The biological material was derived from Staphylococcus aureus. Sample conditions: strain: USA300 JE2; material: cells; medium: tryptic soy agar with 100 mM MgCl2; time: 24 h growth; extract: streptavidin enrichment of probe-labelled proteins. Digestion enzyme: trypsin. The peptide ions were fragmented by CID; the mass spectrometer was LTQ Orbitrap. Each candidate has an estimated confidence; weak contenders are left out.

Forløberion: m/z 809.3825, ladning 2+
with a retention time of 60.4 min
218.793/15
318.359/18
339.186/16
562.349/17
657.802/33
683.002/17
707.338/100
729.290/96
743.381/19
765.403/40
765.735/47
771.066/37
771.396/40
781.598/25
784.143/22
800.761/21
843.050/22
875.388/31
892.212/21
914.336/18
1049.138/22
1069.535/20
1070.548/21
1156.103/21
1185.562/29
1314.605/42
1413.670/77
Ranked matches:
#1 DLLQC[Carbamidomethyl]INDNVEVW: 85%
Modified residues: carbamidomethylation on C5
Share of listed intensity explained: 22%
Backbone bonds with an ion: 4 of 12
Residues the ladder does not order: D1-I6, N7-V10
Fragment assignments:
mz,ion
743.381,b6
875.388,y7
1185.562,b10
1314.605,b11
1413.670,b12